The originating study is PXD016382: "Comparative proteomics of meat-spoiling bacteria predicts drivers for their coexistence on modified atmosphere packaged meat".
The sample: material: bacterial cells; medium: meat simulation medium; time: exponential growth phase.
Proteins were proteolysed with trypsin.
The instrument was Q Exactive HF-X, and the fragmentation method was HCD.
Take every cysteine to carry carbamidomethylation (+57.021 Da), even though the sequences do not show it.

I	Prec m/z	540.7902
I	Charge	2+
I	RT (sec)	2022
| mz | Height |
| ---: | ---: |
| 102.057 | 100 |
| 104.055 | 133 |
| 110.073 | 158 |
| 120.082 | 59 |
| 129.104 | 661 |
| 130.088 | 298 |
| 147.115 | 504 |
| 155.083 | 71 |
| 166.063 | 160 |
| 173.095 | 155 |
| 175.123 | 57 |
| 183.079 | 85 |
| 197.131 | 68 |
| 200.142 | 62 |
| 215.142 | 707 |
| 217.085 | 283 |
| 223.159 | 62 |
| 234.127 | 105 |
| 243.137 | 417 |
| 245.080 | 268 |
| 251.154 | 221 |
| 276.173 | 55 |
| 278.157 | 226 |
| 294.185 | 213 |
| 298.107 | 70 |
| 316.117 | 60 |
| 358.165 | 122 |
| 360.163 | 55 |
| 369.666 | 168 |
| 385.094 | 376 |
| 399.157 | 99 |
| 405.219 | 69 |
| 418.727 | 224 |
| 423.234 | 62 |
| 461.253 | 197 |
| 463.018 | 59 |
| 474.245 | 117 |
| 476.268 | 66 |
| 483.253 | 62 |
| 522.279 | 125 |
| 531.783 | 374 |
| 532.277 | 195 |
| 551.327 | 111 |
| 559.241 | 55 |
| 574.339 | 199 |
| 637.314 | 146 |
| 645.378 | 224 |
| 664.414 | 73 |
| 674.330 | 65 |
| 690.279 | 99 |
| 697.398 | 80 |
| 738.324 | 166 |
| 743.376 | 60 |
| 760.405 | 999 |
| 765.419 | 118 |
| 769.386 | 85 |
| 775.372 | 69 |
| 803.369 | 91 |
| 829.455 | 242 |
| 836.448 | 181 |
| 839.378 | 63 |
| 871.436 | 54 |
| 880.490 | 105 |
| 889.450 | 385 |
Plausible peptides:
* EADTLKEFK, probability 0.99
Monoisotopic mass: 1079.5499 Da; Intensity explained: 31%; Bond coverage: 8 of 8; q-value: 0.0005; Protein match: ABC transporter ATP-binding protein (RAK27_16600, A0AAW9K380); Precursor neutral mass: 1079.566 Da; Order taken from the database: none
Peak assignments:
| m/z | ion |
|---|---|
| 147.115 | y1 |
| 294.185 | y2 |
| 423.234 | y3 |
| 551.327 | y4 |
| 664.414 | y5 |
| 880.490 | y7 |
| 476.268 | y8²⁺ |
| 316.117 | b3 |
| 129.104 | y1-H2O |
| 130.088 | y1-NH3 |
| 276.173 | y2-H2O |
| 405.219 | y3-H2O |
| 183.079 | b2-H2O |
| 298.107 | b3-H2O |
| 399.157 | b4-H2O |
| 769.386 | b7-H2O |
| 102.057 | a1 |
| 173.095 | a2 |
| 531.783 | precursor-H2O²⁺ |
| 532.277 | precursor-NH3²⁺ |
| 120.082 | immonium F |
Likely also present: DEAKDMIMK, charge 2, m/z 540.77; its peaks: b2 245.080, y2 278.157, b5 559.241, y5 637.314, b7 803.369, y7 836.448